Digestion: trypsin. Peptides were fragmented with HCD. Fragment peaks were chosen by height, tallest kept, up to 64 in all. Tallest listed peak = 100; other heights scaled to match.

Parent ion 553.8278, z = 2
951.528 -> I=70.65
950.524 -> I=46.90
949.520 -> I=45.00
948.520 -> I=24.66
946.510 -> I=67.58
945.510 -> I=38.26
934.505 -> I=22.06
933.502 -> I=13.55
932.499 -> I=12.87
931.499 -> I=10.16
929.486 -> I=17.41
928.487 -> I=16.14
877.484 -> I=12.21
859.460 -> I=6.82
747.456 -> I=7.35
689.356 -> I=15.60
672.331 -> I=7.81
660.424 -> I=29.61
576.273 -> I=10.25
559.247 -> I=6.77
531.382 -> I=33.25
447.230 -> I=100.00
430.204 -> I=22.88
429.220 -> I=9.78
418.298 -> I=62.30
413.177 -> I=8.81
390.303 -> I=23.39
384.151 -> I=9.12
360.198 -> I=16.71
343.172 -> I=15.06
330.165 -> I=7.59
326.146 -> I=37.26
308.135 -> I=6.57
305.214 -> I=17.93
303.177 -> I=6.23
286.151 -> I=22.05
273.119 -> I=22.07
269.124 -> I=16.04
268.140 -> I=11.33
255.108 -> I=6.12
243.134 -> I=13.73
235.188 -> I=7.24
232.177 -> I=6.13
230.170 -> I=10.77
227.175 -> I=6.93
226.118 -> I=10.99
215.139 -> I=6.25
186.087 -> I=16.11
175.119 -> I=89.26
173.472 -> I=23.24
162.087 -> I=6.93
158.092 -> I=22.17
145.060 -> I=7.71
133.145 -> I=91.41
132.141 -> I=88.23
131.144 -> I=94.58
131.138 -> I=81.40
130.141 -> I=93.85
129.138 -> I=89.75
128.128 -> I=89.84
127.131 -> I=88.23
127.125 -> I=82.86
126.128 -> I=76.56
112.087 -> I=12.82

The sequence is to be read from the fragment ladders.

Converting the precursor at m/z 553.8278 (2+) to neutral mass gives 1105.641 Da.

y series, read from the C-terminus, starting from water plus a proton (19.018):
y1 175.119: +156.101 = R
y2 303.177: +128.058 = Q
y3 360.198: +57.021 = G
y4 447.230: +87.032 = S
y5 576.273: +129.043 = E
y6 689.356: +113.083 = L/I
End of the y ladder to MH+: 417.29 = L/I with the terminal +304.21

b series read N-terminus first; origin at a proton (1.007):
b1 418.298: +417.291 = L/I with the terminal +304.21
b2 531.382: +113.084 = L/I
b3 660.424: +129.042 = E
b4 747.456: +87.032 = S
Step from the last b ion to MH+ less water: 341.18 = residues left unassigned

Matched to [+304.2054]-LLESGQR, 1105.640 Da calc. The mass differences alone cannot distinguish L from I.

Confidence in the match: very strong
Assignments:
112.087  R-NH3 immonium
158.092  y1-NH3
175.119  y1
255.108  internal SGQ-H2O
273.119  internal SGQ
286.151  y2-NH3
303.177  y2
305.214  cleaved tag
330.165  internal LES
343.172  y3-NH3
360.198  y3
390.303  a1
418.298  b1
429.220  y4-H2O
430.204  y4-NH3
447.230  y4
531.382  b2
559.247  y5-NH3
576.273  y5
660.424  b3
672.331  y6-NH3
689.356  y6
747.456  b4